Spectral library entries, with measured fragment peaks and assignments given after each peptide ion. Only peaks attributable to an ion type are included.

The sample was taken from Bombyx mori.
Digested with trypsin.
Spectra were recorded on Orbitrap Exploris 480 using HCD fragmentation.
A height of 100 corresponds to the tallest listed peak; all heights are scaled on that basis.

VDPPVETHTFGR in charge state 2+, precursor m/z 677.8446
1140.580,"7" [y10]
1043.530,"33" [y9]
946.475,"10" [y8]
847.407,"15" [y7]
718.365,"12" [y6]
661.331,"24" [internal PPVETH]
617.317,"6" [y5]
570.795,"100" [y10(2+)]
561.790,"7" [y10-H2O(2+)]
522.268,"37" [y9(2+)]
480.258,"4" [y4]
473.743,"3" [y8(2+)]
423.224,"4" [internal PPVE]
294.182,"4" [internal PPV]
215.102,"5" [b2]
197.129,"6" [internal PV]
187.108,"4" [a2]
175.119,"13" [y1]
169.134,"12" [internal PV-CO]
Posterior probability: 0.99

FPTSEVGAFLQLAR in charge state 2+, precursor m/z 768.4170
1388.758,"6" [y13]
1291.705,"53" [y12]
1190.658,"54" [y11]
1103.625,"23" [y10]
974.582,"57" [y9]
875.513,"100" [y8]
818.491,"17" [y7]
747.456,"19" [y6]
694.882,"11" [y13(2+)]
600.388,"9" [y5]
562.252,"9" [b5]
544.241,"6" [b5-H2O]
514.251,"9" [internal PTSEV]
487.304,"8" [y4]
415.186,"22" [internal PTSE]
346.179,"10" [b3]
286.140,"7" [internal PTS]
268.130,"11" [internal PTS-H2O]
246.157,"6" [y2]
245.129,"27" [b2]
217.134,"31" [a2]
199.108,"20" [internal PT]
181.098,"7" [internal PT-H2O]
175.120,"23" [y1]
171.113,"17" [internal PT-CO]
Posterior probability: 0.99

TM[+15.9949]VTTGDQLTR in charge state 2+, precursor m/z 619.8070
990.525,"44" [y9]
891.453,"41" [y8]
790.407,"22" [y7]
689.359,"15" [y6]
249.091,"50" [b2]
175.119,"100" [y1]
158.093,"24" [y1-NH3]
Posterior probability: 0.99